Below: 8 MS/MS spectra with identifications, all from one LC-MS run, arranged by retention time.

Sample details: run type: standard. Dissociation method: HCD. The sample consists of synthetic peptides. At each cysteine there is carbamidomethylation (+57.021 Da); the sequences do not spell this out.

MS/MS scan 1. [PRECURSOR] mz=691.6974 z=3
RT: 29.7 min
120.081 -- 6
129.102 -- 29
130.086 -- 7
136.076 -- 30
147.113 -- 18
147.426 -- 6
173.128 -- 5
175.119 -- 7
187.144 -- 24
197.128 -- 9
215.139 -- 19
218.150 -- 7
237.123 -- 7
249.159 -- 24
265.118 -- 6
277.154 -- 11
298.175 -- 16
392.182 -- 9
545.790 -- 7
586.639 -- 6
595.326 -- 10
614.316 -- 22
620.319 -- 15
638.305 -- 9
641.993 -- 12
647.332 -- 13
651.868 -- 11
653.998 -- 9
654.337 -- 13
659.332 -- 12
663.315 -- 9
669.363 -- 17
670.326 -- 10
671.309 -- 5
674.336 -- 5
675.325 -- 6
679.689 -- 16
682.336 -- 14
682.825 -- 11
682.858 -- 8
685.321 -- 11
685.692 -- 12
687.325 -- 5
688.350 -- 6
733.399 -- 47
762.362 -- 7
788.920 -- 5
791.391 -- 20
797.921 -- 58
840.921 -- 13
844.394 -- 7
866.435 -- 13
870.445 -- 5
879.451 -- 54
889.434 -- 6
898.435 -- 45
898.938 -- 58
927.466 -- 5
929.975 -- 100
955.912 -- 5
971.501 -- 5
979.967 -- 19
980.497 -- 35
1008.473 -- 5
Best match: LTTYEYIVQHRPPQEAK
Posterior probability: 99%
Next best: none found
Annotated peaks:
m/z 929.975: y15 2+
m/z 797.921: y13 2+
m/z 879.451: y14 2+
m/z 733.399: y12 2+
m/z 980.497: y16 2+
m/z 136.076: immonium Y
m/z 129.102: y1-H2O
m/z 249.159: int(YI-CO)
m/z 187.144: a2
m/z 215.139: b2
m/z 147.113: y1
m/z 669.363: y6
m/z 298.175: b3-H2O
m/z 620.319: y15 3+
m/z 866.435: b7-H2O
m/z 654.337: y16 3+ isotope
m/z 685.692: precursor-H2O 3+
m/z 651.868: y11 2+
m/z 277.154: int(YI)
m/z 595.326: y10 2+
m/z 653.998: y16 3+
m/z 197.128: b2-H2O
m/z 130.086: y1-NH3
m/z 237.123: int(TY-CO)
m/z 218.150: y2
m/z 545.790: y9 2+
m/z 586.639: y14 3+
m/z 265.118: int(TY)
m/z 870.445: y14-H2O 2+
m/z 788.920: y13-H2O 2+
m/z 971.501: y16-H2O 2+

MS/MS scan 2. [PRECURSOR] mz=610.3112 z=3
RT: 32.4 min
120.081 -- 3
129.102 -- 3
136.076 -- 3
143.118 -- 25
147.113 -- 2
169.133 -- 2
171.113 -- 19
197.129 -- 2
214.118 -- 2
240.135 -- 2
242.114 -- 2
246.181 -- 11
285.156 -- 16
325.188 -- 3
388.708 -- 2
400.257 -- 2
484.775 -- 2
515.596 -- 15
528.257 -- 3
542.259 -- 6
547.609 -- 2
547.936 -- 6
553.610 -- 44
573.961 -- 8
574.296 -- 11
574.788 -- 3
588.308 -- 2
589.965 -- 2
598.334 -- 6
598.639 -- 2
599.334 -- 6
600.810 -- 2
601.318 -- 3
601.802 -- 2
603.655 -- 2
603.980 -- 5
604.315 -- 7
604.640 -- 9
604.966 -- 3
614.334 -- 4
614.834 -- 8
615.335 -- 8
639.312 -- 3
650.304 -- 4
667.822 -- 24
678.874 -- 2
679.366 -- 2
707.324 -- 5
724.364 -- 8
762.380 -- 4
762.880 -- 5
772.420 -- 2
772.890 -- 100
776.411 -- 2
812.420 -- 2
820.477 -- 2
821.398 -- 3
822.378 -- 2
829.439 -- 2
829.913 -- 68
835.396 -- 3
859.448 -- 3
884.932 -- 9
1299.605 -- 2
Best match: AVNPLGEASVDCRVDVK
Posterior probability: 99%
Next best: none found
Annotated peaks:
m/z 772.890: y14 2+
m/z 829.913: y15 2+
m/z 553.610: y15 3+
m/z 143.118: a2
m/z 667.822: y12 2+
m/z 171.113: b2
m/z 285.156: b3
m/z 515.596: y14 3+
m/z 246.181: y2
m/z 604.640: precursor-NH3 3+
m/z 724.364: y13 2+
m/z 129.102: y1-H2O
m/z 821.398: y15-NH3 2+
m/z 639.312: y11 2+
m/z 574.788: y10 2+
m/z 325.188: int(NPL)
m/z 388.708: y6 2+
m/z 147.113: y1
m/z 214.118: int(VN)
m/z 776.411: y6

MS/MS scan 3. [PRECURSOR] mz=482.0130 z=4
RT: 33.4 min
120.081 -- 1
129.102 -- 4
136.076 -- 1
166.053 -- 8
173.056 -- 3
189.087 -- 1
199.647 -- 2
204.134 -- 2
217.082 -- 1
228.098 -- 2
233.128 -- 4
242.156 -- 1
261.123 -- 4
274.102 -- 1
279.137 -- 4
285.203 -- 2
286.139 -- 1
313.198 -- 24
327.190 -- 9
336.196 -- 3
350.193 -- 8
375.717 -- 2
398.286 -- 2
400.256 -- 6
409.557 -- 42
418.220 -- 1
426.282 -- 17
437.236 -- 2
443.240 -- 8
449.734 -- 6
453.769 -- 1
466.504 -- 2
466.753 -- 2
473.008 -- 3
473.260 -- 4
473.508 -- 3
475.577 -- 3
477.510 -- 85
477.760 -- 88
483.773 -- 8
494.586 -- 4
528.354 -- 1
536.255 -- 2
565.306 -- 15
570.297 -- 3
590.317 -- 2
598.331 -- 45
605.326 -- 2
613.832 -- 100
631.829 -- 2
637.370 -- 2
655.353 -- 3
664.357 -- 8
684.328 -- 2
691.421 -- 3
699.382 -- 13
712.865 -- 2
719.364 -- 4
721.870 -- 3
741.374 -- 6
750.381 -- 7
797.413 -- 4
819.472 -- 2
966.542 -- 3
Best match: RGVIGDTPYFQYKPVGK
Posterior probability: 99%
Next best: none found
Annotated peaks:
m/z 613.832: y10 2+
m/z 477.760: precursor-NH3 4+
m/z 477.510: precursor-H2O 4+
m/z 598.331: b6
m/z 409.557: y10 3+
m/z 313.198: b3
m/z 426.282: b4
m/z 565.306: y9 2+
m/z 699.382: b7
m/z 664.357: y11 2+
m/z 483.773: y8 2+
m/z 443.240: y11 3+
m/z 350.193: b7 2+
m/z 750.381: y13 2+
m/z 741.374: y13-H2O 2+
m/z 400.256: y4
m/z 261.123: int(PY)
m/z 129.102: y1-H2O
m/z 233.128: int(PY-CO)
m/z 721.870: y12 2+
m/z 173.056: int(GD)
m/z 966.542: y8
m/z 655.353: y11-H2O 2+
m/z 691.421: y6
m/z 285.203: a3
m/z 398.286: a4
m/z 536.255: int(PYFQ)
m/z 712.865: y12-H2O 2+
m/z 204.134: y2
m/z 819.472: y7
m/z 590.317: y16 3+
m/z 528.354: y5
m/z 136.076: immonium Y
m/z 242.156: b5 2+
m/z 217.082: int(DT)
m/z 274.102: int(GDT)
m/z 286.139: int(IGD)
m/z 189.087: int(DT-CO)
m/z 120.081: immonium F

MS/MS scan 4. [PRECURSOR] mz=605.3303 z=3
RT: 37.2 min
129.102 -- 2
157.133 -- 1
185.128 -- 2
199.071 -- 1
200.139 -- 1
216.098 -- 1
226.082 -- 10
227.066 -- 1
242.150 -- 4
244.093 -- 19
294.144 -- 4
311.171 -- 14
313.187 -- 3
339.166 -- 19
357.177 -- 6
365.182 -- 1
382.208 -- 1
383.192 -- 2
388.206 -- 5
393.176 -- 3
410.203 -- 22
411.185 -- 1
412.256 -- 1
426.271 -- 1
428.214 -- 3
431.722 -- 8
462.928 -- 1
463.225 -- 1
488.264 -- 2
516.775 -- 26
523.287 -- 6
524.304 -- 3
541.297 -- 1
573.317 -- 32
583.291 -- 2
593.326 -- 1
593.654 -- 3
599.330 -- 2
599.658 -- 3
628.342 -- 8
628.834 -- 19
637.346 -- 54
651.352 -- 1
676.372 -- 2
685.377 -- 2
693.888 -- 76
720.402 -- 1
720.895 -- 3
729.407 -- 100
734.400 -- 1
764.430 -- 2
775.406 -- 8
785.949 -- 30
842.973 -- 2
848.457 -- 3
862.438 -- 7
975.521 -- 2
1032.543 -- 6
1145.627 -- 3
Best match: ENIALQLGLSPSKNSSR
Posterior probability: 99%
Next best: none found
Annotated peaks:
m/z 729.407: y14 2+
m/z 693.888: y13 2+
m/z 637.346: y12 2+
m/z 573.317: y11 2+
m/z 785.949: y15 2+
m/z 516.775: y10 2+
m/z 410.203: b4-H2O
m/z 244.093: b2
m/z 628.834: y12-NH3 2+
m/z 339.166: b3-H2O
m/z 226.082: b2-H2O
m/z 775.406: y7
m/z 628.342: y12-H2O 2+
m/z 431.722: y8 2+
m/z 862.438: y8
m/z 357.177: b3
m/z 523.287: b5-H2O
m/z 1032.543: y10
m/z 388.206: y7 2+
m/z 242.150: int(LQ)
m/z 313.187: int(ALQ)
m/z 524.304: y15 3+
m/z 1145.627: y11
m/z 720.895: y14-NH3 2+
m/z 599.658: precursor-NH3 3+
m/z 428.214: b4
m/z 842.973: y16 2+
m/z 488.264: y9 2+
m/z 185.128: int(IA)
m/z 599.330: precursor-H2O 3+
m/z 975.521: y9
m/z 685.377: y13-NH3 2+
m/z 764.430: b7-H2O
m/z 720.402: y14-H2O 2+
m/z 463.225: y4
m/z 157.133: int(IA-CO)
m/z 411.185: b4-NH3
m/z 541.297: b5
m/z 227.066: b2-NH3
m/z 216.098: a2
m/z 412.256: int(NIAL)
m/z 651.352: b6-H2O
m/z 426.271: int(IALQ)

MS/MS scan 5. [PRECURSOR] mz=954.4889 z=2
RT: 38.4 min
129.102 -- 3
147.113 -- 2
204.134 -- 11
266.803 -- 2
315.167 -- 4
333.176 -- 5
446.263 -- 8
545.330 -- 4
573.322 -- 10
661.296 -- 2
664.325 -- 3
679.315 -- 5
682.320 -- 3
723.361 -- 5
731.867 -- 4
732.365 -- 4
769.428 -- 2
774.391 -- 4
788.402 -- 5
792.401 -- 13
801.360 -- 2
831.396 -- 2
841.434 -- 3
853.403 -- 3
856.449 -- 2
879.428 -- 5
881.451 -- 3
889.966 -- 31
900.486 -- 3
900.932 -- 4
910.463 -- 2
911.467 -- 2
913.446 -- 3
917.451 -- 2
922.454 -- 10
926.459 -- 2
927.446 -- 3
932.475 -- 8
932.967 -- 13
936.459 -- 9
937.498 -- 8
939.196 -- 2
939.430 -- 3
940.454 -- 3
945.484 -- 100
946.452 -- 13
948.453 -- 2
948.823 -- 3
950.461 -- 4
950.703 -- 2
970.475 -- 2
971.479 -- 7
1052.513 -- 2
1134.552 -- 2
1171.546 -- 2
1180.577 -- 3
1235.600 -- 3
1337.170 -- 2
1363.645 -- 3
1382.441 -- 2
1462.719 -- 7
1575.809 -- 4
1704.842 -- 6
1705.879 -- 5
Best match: EPTTRAISDYTQVLEGK
Posterior probability: 99%
Next best: none found
Annotated peaks:
m/z 945.484: precursor-H2O 2+
m/z 889.966: y16 2+
m/z 204.134: y2
m/z 937.498: y8
m/z 446.263: y4
m/z 971.479: b9
m/z 1462.719: b13
m/z 1704.842: b15
m/z 333.176: y3
m/z 788.402: b14 2+
m/z 315.167: y3-H2O
m/z 732.365: b13 2+ isotope
m/z 545.330: y5
m/z 1575.809: b14
m/z 731.867: b13 2+
m/z 1363.645: b12
m/z 129.102: y1-H2O
m/z 682.320: b12 2+
m/z 841.434: y15 2+
m/z 1235.600: b11
m/z 1134.552: b10
m/z 147.113: y1
m/z 769.428: b7
m/z 856.449: b8
m/z 1052.513: y9

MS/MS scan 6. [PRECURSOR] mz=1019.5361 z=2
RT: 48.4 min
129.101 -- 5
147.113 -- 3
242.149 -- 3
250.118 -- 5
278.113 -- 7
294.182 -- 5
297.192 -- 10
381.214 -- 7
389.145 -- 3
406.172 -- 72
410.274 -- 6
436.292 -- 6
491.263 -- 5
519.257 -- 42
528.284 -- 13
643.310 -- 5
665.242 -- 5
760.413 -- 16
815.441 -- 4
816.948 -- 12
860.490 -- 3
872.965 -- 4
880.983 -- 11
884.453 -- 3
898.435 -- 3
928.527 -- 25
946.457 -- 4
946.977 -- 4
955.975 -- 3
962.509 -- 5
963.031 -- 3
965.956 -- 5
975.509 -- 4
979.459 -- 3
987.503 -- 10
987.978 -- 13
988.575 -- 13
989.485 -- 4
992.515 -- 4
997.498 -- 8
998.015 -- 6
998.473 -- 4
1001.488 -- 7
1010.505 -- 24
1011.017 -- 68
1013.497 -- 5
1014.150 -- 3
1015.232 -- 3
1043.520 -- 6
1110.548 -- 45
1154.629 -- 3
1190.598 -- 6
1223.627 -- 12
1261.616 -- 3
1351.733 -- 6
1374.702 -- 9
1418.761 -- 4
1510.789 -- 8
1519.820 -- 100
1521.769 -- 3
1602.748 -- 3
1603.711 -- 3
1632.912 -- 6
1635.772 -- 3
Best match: NYQIPAKIPELQDFSFK
Posterior probability: 99%
Next best: none found
Annotated peaks:
m/z 1519.820: y13
m/z 406.172: b3
m/z 1011.017: precursor-NH3 2+
m/z 1110.548: y9
m/z 519.257: b4
m/z 928.527: b8
m/z 760.413: y13 2+
m/z 528.284: y4
m/z 816.948: y14 2+
m/z 1223.627: y10
m/z 880.983: y15 2+
m/z 297.192: int(PAK)
m/z 1510.789: b13
m/z 278.113: b2
m/z 381.214: y3
m/z 1632.912: y14
m/z 410.274: int(IPAK)
m/z 1351.733: y11
m/z 129.101: y1-H2O
m/z 294.182: y2
m/z 250.118: a2
m/z 962.509: y16 2+
m/z 643.310: y5
m/z 1013.497: y8
m/z 491.263: a4
m/z 815.441: b7
m/z 884.453: y7
m/z 389.145: b3-NH3
m/z 1154.629: b10
m/z 147.113: y1
m/z 242.149: int(QI)

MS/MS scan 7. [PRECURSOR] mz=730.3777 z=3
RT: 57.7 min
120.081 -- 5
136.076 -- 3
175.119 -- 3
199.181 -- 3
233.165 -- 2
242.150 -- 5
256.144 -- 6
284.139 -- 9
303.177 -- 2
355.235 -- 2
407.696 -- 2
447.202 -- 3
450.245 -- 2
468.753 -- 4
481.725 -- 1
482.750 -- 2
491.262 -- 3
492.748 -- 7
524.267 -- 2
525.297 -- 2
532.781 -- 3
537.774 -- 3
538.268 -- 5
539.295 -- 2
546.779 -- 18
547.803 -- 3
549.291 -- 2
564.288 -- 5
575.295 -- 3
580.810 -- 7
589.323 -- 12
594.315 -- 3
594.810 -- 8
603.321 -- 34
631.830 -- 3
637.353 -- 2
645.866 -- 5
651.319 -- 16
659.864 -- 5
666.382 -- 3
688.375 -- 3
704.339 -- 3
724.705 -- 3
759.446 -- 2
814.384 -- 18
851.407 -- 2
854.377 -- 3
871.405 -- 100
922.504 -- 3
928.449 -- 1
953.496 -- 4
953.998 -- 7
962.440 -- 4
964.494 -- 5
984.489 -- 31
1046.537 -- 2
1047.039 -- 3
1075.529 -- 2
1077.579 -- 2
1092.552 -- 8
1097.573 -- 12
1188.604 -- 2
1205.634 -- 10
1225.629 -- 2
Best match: PWYKEFLQLIGYSNFQR
Posterior probability: 99%
Next best: none found
Annotated peaks:
m/z 871.405: y7
m/z 603.321: b9 2+
m/z 984.489: y8
m/z 814.384: y6
m/z 546.779: b8 2+
m/z 651.319: y5
m/z 1097.573: y9
m/z 1205.634: b9
m/z 284.139: b2
m/z 1092.552: b8
m/z 594.810: b9-NH3 2+
m/z 492.748: y8 2+
m/z 953.998: y15 2+ isotope
m/z 256.144: a2
m/z 564.288: y4
m/z 120.081: immonium F
m/z 964.494: b7
m/z 538.268: b8-NH3 2+
m/z 659.864: b10 2+
m/z 242.150: int(LQ)
m/z 953.496: y15 2+
m/z 1047.039: y16 2+ isotope
m/z 704.339: b5
m/z 724.705: precursor-NH3 3+
m/z 136.076: immonium Y
m/z 447.202: b3
m/z 575.295: b4
m/z 688.375: b11 2+
m/z 594.315: b9-H2O 2+
m/z 175.119: y1
m/z 537.774: b8-H2O 2+
m/z 854.377: y7-NH3
m/z 851.407: b6
m/z 1225.629: y10
m/z 1046.537: y16 2+
m/z 450.245: y3
m/z 407.696: y6 2+
m/z 1075.529: b8-NH3
m/z 482.750: b7 2+
m/z 1188.604: b9-NH3
m/z 355.235: int(LQL)
m/z 549.291: y9 2+
m/z 303.177: y2

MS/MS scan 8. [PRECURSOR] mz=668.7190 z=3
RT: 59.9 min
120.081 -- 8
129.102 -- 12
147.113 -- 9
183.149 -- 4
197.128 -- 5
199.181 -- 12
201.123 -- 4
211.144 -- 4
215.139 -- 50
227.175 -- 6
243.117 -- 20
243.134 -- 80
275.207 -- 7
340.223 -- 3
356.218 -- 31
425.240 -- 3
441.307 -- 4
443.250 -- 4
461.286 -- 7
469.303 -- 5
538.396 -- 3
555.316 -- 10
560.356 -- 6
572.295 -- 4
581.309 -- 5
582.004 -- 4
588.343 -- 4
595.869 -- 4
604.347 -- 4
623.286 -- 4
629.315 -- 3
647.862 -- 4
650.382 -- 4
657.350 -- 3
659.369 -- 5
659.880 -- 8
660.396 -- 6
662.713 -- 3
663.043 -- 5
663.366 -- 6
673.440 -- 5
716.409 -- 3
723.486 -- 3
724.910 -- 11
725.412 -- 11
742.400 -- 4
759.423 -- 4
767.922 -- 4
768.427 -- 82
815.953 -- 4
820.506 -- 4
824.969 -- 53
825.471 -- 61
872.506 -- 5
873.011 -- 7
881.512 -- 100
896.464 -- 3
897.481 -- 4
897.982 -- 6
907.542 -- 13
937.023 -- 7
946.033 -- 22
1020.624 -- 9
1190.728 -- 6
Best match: LELLSEEGLLSFIVWKK
Posterior probability: 99%
Next best: none found
Annotated peaks:
m/z 881.512: y15 2+
m/z 768.427: y13 2+
m/z 243.134: b2
m/z 825.471: y14 2+ isotope
m/z 824.969: y14 2+
m/z 215.139: a2
m/z 356.218: b3
m/z 946.033: y16 2+
m/z 907.542: y7
m/z 129.102: y1-H2O
m/z 199.181: int(LL-CO)
m/z 725.412: y12 2+ isotope
m/z 724.910: y12 2+
m/z 147.113: y1
m/z 1020.624: y8
m/z 120.081: immonium F
m/z 461.286: y3
m/z 937.023: y16-H2O 2+
m/z 275.207: y2
m/z 873.011: y15-H2O 2+ isotope
m/z 227.175: int(LL)
m/z 560.356: y4
m/z 660.396: y11 2+
m/z 1190.728: y10
m/z 663.043: precursor-NH3 3+
m/z 469.303: b4
m/z 673.440: y5
m/z 872.506: y15-H2O 2+
m/z 201.123: int(LS)
m/z 441.307: a4
m/z 820.506: y6
m/z 759.423: y13-H2O 2+
m/z 443.250: int(ELLS)
m/z 595.869: y10 2+
m/z 662.713: precursor-H2O 3+